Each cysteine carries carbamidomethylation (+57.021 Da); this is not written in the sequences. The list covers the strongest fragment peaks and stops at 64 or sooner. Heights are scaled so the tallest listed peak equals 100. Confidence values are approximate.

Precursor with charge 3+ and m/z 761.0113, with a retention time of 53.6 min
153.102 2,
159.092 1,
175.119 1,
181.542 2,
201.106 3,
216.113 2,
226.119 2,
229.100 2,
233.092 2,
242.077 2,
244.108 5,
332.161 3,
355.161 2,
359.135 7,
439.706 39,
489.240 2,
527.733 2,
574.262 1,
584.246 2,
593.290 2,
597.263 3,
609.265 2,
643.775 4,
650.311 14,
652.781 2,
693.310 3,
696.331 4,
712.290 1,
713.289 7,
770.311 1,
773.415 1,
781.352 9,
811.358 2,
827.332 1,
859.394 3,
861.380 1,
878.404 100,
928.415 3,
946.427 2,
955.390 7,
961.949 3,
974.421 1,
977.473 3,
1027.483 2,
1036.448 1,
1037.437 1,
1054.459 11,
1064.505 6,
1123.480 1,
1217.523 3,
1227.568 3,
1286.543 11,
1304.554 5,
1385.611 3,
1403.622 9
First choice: GWDPQEGGQVYSVPMGGMMVR
Match confidence: 99%
Modifications: none; Formula: C98H149N27O30S3; Theoretical neutral mass: 2280.0126 Da; Taxon: Homo sapiens; Residues the ladder does not order: G1-W2, P4-Q5, G17-V20
Marked peaks: imm(W) at 159.09 | y1 at 175.12 | int PM-CO at 201.11 | a2 at 216.11 | int PQ at 226.12 | int PM at 229.10 | b2 at 244.11 | int PQE at 355.16 | b3 at 359.14 | y8^2 at 439.71 | y9^2 at 489.24 | b5 at 584.25 | y5 at 593.29 | int PQEGGQ at 597.26 | y6 at 650.31 | b6 at 713.29 | b7 at 770.31 | y7 at 781.35 | b8 at 827.33 | y8-NH3 at 861.38 | y8 at 878.40 | b9 at 955.39 | y18^2 at 961.95 | y9 at 977.47 | b10-H2O at 1036.45 | b10-NH3 at 1037.44 | b10 at 1054.46 | y10 at 1064.51 | b11 at 1217.52 | y11 at 1227.57 | b12-H2O at 1286.54 | b12 at 1304.55 | b13-H2O at 1385.61 | b13 at 1403.62

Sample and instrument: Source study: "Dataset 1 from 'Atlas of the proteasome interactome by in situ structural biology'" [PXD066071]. Material from Homo sapiens was analysed. Sample conditions: treatment: in situ SDA crosslinking with UV; fraction: SEC fraction 7. The enzyme used for digestion was trypsin. The peptides were measured on Orbitrap Eclipse.